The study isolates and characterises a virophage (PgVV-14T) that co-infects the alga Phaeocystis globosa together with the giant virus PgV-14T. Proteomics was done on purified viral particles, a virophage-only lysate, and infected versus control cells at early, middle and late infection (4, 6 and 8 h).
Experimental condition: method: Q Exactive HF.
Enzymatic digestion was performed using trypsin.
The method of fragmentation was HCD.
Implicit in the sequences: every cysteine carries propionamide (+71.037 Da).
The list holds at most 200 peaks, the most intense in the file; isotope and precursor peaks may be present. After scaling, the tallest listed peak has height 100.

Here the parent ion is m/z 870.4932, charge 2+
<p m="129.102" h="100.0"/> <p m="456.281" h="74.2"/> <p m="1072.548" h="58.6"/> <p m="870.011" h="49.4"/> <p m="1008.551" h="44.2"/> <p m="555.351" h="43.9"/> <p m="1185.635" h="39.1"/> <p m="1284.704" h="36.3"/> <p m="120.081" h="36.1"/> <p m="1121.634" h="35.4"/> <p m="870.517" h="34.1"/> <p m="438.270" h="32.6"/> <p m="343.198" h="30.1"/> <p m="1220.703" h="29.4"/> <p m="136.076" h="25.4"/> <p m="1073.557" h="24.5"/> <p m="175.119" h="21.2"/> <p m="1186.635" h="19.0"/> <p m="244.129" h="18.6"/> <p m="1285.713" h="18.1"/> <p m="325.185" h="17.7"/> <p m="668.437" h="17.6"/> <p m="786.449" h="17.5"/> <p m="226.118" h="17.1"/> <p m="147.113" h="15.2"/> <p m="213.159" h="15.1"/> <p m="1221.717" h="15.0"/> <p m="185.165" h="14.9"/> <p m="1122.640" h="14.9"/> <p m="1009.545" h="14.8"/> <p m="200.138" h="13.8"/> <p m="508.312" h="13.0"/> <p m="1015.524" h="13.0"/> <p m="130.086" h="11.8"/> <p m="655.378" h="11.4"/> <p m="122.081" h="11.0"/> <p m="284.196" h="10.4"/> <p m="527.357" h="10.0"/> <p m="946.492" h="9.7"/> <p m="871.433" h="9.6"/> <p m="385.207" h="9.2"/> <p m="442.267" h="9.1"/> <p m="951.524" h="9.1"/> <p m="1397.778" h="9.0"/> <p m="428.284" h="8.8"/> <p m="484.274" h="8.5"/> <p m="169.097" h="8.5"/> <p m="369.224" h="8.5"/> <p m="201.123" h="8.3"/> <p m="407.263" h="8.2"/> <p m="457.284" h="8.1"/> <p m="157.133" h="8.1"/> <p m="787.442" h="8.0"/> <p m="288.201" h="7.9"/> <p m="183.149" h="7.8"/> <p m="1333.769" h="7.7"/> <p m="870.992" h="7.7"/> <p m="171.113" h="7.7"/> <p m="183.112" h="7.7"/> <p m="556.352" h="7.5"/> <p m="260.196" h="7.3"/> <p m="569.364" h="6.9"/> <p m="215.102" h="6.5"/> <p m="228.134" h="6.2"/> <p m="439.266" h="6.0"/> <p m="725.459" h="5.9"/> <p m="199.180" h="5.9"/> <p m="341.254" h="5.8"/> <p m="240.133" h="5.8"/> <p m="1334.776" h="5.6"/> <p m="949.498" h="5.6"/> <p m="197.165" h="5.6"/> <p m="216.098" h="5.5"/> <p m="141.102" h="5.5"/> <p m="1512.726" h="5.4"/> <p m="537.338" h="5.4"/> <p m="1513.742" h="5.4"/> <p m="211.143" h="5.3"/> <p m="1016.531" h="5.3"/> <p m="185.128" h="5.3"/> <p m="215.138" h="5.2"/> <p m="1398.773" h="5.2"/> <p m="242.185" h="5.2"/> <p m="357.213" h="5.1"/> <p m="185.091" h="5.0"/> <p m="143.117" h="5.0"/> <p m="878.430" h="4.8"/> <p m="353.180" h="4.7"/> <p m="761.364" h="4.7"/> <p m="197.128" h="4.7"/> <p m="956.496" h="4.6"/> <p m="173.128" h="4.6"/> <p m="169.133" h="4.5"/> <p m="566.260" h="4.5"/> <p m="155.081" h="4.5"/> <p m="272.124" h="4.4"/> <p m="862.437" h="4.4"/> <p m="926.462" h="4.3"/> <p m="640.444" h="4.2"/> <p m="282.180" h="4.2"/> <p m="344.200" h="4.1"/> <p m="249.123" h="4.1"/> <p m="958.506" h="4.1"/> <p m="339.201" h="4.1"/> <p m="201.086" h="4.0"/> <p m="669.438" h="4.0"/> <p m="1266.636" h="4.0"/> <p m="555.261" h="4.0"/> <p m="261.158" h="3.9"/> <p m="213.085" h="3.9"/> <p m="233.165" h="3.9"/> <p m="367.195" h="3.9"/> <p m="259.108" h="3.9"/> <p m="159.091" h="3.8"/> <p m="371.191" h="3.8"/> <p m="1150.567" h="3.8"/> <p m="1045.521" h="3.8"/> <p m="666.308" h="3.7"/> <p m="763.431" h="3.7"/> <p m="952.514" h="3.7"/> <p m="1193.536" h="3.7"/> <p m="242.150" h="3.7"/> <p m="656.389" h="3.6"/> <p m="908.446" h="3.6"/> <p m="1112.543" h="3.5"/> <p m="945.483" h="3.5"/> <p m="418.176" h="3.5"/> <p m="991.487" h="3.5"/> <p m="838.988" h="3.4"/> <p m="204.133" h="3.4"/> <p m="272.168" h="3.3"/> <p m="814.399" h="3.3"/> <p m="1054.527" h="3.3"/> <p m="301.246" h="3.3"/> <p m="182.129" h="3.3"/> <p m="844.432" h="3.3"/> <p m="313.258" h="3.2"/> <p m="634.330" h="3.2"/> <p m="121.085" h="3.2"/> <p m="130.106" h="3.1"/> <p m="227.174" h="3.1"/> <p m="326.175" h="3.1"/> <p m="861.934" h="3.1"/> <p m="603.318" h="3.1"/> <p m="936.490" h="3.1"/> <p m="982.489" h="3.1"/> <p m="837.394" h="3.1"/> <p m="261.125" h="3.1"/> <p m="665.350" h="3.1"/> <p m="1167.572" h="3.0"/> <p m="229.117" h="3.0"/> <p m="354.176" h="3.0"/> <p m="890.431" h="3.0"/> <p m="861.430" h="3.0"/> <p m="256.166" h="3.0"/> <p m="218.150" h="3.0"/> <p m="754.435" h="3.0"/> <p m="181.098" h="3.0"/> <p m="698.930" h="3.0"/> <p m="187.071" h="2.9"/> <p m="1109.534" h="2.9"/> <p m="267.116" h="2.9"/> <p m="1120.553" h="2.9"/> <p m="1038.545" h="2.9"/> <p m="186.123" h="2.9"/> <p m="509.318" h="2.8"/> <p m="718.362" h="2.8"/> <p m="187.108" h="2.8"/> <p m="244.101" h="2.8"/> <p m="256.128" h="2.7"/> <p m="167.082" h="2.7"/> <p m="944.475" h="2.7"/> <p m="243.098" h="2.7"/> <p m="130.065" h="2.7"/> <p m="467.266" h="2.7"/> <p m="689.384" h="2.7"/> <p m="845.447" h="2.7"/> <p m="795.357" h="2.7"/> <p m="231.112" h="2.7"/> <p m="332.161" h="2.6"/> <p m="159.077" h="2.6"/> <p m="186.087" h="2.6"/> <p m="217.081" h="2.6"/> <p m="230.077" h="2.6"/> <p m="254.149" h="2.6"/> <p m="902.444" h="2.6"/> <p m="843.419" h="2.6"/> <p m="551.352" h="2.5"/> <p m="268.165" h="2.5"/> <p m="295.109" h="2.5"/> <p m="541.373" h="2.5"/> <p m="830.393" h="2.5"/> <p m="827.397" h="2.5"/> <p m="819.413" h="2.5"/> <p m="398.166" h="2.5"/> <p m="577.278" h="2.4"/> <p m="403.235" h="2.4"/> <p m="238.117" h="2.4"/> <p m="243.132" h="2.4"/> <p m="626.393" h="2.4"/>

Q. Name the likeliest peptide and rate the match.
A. VDKIVIGGGM(+15.99)VFTFLK, confident

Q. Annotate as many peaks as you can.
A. y1 at 147.113, y2 at 260.196, y3 at 407.263, y4 at 508.312, y5 at 655.378, y8 at 958.506, y9 at 1015.524, y10 at 1072.548, y11 at 1185.635, y12 at 1284.704, y13 at 1397.778, b2 at 215.102, b3 at 343.198, b4 at 456.281, b5 at 555.351, b6 at 668.437, b7 at 725.459, y1-18 at 129.102, y1-17 at 130.086, y2-18 at 242.185, y9-64 at 951.524, y10-64 at 1008.551, y10-18 at 1054.527, y11-64 at 1121.634, y12-64 at 1220.703, b3-18 at 325.185, b3-17 at 326.175, b4-18 at 438.270, b5-18 at 537.338, a2 at 187.108, a4 at 428.284, a5 at 527.357, int(IG-28) at 143.117, int(IG) at 171.113, int(IV-28) at 185.165, int(IV) at 213.159, int(IGG) at 228.134, int(FT-18) at 231.112, int(FL-28) at 233.165, int(DK) at 244.129, int(FT) at 249.123, int(FL) at 261.158, int(KIV) at 341.254, int(DKI) at 357.213, imm(F) at 120.081, imm(F) iso1 at 121.085, y1-18 iso1 at 130.106, b3 iso1 at 344.200, b4 iso1 at 457.284, y4 iso1 at 509.318, b5 iso1 at 556.352, b6 iso1 at 669.438, y9 iso1 at 1016.531, y10 iso1 at 1073.557, y11-64 iso1 at 1122.640, y11 iso1 at 1186.635, y12-64 iso1 at 1221.717, y12 iso1 at 1285.713, y13 iso1 at 1398.773